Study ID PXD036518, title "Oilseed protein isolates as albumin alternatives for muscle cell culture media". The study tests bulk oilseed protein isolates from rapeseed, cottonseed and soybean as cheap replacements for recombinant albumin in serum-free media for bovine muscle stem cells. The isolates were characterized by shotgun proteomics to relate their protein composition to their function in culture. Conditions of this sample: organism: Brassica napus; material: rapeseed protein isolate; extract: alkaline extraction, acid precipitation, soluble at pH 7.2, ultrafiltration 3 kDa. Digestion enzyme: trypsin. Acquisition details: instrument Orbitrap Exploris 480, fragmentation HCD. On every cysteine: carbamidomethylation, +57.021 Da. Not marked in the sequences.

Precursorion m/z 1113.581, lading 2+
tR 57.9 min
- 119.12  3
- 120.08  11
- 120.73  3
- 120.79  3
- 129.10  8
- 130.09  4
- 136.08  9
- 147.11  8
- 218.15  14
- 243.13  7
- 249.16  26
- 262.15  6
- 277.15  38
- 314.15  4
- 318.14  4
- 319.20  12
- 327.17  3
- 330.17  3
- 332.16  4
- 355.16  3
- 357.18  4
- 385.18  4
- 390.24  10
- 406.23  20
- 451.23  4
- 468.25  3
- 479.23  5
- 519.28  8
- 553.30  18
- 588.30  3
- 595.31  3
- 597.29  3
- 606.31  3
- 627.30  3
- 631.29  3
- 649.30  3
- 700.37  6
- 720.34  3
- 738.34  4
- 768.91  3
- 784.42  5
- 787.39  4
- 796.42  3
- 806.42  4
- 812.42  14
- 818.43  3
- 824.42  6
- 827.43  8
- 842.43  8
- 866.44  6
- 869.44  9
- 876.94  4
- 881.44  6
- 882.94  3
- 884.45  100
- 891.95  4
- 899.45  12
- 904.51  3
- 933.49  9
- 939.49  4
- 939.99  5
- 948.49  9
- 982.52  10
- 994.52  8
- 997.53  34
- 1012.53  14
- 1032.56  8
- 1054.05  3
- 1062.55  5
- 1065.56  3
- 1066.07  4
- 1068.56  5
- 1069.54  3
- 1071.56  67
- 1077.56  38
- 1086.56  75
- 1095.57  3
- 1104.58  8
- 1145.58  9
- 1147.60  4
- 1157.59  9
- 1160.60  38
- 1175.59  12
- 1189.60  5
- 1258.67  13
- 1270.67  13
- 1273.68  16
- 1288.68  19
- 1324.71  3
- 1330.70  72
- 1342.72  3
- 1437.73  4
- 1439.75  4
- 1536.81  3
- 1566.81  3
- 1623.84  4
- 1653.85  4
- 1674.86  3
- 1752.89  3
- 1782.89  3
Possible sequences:
1. YIIESK[+162.0528]GLYLPSFFSTAK - 90%
PTMs: a hexose on K6 | Chemical formula: C106H160N20O32 | Bonds covered: 16 of 17 | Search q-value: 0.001 | Observed mass: 2225.147 Da
Ion assignments: 884.45 = y8, 1330.70 = y12, 1160.60 = y10, 277.15 = b2, 997.53 = y9, 249.16 = a2, 406.23 = y4, 553.30 = y5, 1273.68 = y11, 218.15 = y2, 319.20 = y3, 120.08 = imm(F), 390.24 = b3, 136.08 = imm(Y), 147.11 = y1, 519.28 = b4, 1104.58 = p-H2O++, 129.10 = y1-H2O, 243.13 = int(IE), 700.37 = y6, 866.44 = y8-H2O, 479.23 = int(PSFF), 332.16 = int(PSF), 314.15 = int(PSF-H2O), 130.09 = y1-NH3, 787.39 = y7, 606.31 = b5, 1324.71 = b10-H2O, 330.17 = int(IES), 588.30 = b5-H2O, 1342.72 = b10